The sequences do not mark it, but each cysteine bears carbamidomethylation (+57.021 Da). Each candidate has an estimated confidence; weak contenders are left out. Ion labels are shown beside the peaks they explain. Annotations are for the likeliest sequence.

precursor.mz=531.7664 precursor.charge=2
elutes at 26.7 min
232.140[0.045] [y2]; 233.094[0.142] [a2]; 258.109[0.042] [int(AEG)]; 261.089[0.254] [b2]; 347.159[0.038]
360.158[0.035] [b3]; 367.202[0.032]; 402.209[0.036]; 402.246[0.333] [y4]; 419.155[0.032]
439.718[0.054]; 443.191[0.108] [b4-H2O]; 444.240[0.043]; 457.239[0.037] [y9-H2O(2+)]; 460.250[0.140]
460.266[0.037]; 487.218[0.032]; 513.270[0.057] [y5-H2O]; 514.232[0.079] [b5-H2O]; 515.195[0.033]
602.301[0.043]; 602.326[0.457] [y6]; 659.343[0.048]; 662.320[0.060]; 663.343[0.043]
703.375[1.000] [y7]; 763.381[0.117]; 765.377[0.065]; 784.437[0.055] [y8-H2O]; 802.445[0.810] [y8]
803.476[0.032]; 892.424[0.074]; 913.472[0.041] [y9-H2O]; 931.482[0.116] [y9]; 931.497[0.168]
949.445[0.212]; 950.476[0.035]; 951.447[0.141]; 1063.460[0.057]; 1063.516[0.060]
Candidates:
- MEVTAEGIGR - high, 99%
Modified residues: none
Elemental formula: C43H75N13O16S
Calculated mass: 1061.5175 Da
Mass error: +0.7 ppm
Share of listed intensity explained: 69%
Backbone bonds with an ion: 6 of 9
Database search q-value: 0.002
From protein: Alkyl hydroperoxide reductase C (CCNA_03012, A0A0H3CDP2)
Protein positions: 134-143
Species: Caulobacter vibrioides
Observed mass: 1061.518 Da
Peptide ends: one end was not made by the enzyme

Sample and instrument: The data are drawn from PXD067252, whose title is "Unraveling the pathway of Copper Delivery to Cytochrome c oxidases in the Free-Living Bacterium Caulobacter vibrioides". Sample from Caulobacter vibrioides NA1000. Sample conditions: strain: NA1000; material: whole cells. The protease used was trypsin. Acquired on timsTOF Pro.